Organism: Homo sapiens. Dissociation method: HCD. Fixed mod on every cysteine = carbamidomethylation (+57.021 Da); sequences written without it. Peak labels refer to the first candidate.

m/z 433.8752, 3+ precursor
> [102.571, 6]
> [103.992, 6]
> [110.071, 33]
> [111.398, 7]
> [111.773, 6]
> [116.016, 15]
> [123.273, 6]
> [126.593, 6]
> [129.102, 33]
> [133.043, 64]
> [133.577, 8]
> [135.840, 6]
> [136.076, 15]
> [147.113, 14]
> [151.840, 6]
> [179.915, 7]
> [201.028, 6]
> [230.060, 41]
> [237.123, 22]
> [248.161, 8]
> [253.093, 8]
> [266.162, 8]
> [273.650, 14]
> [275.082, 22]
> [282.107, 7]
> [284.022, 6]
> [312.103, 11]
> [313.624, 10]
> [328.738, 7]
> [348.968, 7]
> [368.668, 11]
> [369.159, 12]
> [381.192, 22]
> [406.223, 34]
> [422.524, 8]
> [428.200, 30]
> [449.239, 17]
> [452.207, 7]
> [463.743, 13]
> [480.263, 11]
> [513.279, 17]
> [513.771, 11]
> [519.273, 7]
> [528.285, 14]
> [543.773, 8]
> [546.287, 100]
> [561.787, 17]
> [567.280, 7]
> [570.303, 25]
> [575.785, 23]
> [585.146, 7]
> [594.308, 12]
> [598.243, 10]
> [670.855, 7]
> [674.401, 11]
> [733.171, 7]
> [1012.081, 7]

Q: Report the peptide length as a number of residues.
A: 11 residues.

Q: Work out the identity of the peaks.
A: y1 = 147.113 | y2 = 248.161 | y4 = 449.239 | y5 = 546.287 | y5 2+ = 273.650 | y6 = 674.401 | y7 2+ = 406.223 | y8 2+ = 463.743 | y9 2+ = 513.279 | y10 2+ = 570.303 | b2 = 275.082 | b5 2+ = 313.624 | y1-H2O = 129.102 | y5-H2O = 528.285 | y10-NH3 2+ = 561.787 | b6-H2O 2+ = 368.668 | b6-NH3 2+ = 369.159 | a1 = 133.043 | precursor-NH3 3+ = 428.200 | N[+0.9840]H internal = 253.093 | HK internal = 266.162 | N[+0.9840]HK internal = 381.192 | VN[+0.9840]HK internal = 480.263 | immonium H = 110.071

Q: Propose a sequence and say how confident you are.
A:
  CNVN[+0.9840]HKPSNTK 0.99

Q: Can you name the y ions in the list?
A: y1, y2, y4, y5, y6, y7, y8, y9 and y10.

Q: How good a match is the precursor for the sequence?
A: Error in ppm: 0.0 (calculated m/z 433.8752).